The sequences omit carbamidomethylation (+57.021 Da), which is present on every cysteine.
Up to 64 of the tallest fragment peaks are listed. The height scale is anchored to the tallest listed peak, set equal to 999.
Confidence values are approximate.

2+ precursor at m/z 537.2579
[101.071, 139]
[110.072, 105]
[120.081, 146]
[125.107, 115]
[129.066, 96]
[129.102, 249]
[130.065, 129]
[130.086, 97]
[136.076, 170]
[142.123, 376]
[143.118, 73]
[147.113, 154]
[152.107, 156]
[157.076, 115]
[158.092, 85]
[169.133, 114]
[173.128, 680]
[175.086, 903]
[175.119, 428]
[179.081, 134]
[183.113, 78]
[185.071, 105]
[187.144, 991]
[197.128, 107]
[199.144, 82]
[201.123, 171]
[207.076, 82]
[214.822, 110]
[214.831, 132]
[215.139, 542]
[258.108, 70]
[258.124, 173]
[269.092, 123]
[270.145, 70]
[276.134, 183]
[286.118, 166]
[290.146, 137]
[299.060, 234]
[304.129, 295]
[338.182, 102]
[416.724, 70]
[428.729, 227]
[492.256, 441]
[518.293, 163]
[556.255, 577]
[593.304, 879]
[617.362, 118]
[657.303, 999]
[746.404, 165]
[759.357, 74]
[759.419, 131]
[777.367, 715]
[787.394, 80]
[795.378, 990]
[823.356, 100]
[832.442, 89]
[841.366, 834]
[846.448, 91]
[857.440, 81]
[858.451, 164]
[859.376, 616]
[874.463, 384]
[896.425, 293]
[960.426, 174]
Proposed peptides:
1) LTW(ox)TAM(ox)YR	probable, 90%
Calculated mass: 1072.5012 Da
Mass error: +0.1 ppm
Matched intensity: 49%
Bonds covered: 6 of 7
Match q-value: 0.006
Neutral mass: 1072.501 Da
Fragment matches: y_1 = 175.119, y_2 = 338.182, y_4 = 556.255, y_5 = 657.303, y_6 = 859.376, y_7 = 960.426, b_2 = 215.139, y_1-NH3 = 158.092, y_4-CH4SO = 492.256, y_5-CH4SO = 593.304, y_6-CH4SO = 795.378, y_6-H2O = 841.366, y_7-CH4SO = 896.425, b_2-H2O = 197.128, a_2 = 187.144, immonium Y = 136.076

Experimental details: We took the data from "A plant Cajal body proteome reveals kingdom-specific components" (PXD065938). The sample derives from Nicotiana benthamiana. Peptides were produced with trypsin as the protease. Note that fragments of known charge are reported as if singly charged.